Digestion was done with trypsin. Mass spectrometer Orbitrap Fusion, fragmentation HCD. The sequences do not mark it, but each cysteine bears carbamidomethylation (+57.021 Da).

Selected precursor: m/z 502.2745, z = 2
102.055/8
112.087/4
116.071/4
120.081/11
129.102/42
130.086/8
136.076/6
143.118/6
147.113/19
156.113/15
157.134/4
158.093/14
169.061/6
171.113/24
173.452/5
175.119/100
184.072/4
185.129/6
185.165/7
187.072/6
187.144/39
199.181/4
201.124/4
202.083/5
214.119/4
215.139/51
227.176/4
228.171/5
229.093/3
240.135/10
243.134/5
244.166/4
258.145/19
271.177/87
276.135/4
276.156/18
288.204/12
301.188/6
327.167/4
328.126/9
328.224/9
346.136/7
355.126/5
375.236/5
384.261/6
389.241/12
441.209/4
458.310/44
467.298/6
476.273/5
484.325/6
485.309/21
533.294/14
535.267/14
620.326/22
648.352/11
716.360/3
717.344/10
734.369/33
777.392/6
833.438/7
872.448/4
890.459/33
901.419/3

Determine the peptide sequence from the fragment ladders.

For the precursor at m/z 502.2745 in charge state 2+, the neutral mass is 1002.534 Da.

Beginning at water plus a proton (19.018), read the y ions from the C-terminus:
y1 147.113: +128.095 = K
y2 276.156: +129.043 = E
y3 389.241: +113.085 = L/I
y4 476.273: +87.032 = S
y5 533.294: +57.021 = G
y6 620.326: +87.032 = S
y7 734.369: +114.043 = N
y8 833.438: +99.069 = V
y9 890.459: +57.021 = G
MH+ minus the last y ion: 113.08 = L/I

The spectrum is assigned to IGVNSGSIEK, calculated mass 1002.535 Da. Note that the steps do not separate L from I.

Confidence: 99%
Labelled peaks: y1 +K 147.113, y2 +E 276.156, y3 +I 389.241, y4 +S 476.273, y5 +G 533.294, y6 +S 620.326, y7 +N 734.369, y8 +V 833.438, y9 +G 890.459, b2 +IG 171.113, y1-H2O 129.102, y1-NH3 130.086, y2-H2O 258.145, y7-H2O 716.360, y7-NH3 717.344, y9-H2O 872.448, a2 143.118, internal NSGS 346.136, immonium E 102.055